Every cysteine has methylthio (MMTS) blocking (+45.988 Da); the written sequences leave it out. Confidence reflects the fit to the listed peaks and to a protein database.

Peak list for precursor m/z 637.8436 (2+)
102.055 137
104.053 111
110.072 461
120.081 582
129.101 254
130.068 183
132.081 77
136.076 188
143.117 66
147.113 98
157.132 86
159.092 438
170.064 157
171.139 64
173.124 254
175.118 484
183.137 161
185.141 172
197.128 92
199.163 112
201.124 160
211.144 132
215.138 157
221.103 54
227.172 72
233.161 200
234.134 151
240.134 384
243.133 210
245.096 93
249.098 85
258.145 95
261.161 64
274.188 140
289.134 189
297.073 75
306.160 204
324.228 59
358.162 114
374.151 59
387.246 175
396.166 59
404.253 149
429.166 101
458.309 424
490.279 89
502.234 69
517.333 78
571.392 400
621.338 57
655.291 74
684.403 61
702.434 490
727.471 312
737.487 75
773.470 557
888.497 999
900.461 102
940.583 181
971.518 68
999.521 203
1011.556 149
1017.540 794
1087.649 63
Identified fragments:
  102.06 immonium E
  104.05 immonium M
  175.12 y1
  201.12 internal SL
  215.14 internal LE-CO
  240.13 b3-H2O
  243.13 internal LE
  258.15 b3
  274.19 y2
  358.16 internal LED
  458.31 y4
  571.39 y5
  702.43 y6
  773.47 y7
  888.50 y8
  999.52 y9-H2O
  1017.54 y9
Leading candidate: GSLEDAMLAIVR
Reliability: 0.99
Chemical formula: C54H95N15O18S
Backbone bonds with an ion: 8 of 11
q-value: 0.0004
From protein: Annexin (ANXA8L1, A0A8V0Z991)
Neutral mass: 1273.673 Da
Order not fixed by the main ion series: G1-L3, A9-I10
Probably mixed in: WFGGVPLISLGK [z=2] - y1 147.11, y4 404.25, y5 517.33, y7 727.47, y10 940.58, y11 1087.65

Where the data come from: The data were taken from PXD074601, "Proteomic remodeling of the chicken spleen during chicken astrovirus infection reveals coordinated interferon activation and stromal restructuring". This one is from Gallus gallus. Sample details: strain: specific-pathogen-free White Leghorn; material: spleen; time: 4 days post-infection. The digesting enzyme was trypsin. Spectrometer: Q Exactive.